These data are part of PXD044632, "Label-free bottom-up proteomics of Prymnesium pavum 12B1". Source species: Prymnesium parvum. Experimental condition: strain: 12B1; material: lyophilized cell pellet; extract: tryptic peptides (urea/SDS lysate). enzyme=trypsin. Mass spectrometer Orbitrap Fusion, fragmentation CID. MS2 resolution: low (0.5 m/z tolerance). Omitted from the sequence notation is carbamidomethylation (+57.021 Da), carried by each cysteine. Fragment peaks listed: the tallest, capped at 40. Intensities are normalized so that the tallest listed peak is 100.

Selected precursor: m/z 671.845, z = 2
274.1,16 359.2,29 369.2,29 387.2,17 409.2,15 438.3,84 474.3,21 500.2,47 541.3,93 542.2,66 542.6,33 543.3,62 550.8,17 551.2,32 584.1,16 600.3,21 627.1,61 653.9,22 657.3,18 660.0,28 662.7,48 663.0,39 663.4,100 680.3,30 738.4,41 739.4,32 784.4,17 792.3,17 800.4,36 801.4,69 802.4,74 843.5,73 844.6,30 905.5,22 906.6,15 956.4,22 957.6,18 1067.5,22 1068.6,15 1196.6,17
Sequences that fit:
  ASDILYELYQK, 0.99
Chemical formula: C62H95N13O20 | Calculated monoisotopic mass: 1341.6816 Da | Matched intensity: 36% | Protein's organism: Prymnesium parvum | Neutral mass: 1341.675 Da
Labelled peaks:
- 274.1: b3+
- 359.2: a4+
- 369.2: b4-H2O+
- 387.2: b4+
- 438.3: y3+
- 500.2: b5+
- 551.2: y4+
- 662.7: p-H2O++
- 680.3: y5+
- 792.3: b7+
- 843.5: y6+
- 844.6: y6+ isotope
- 905.5: b8+
- 906.6: b8+ isotope
- 956.4: y7+
- 1196.6: b10+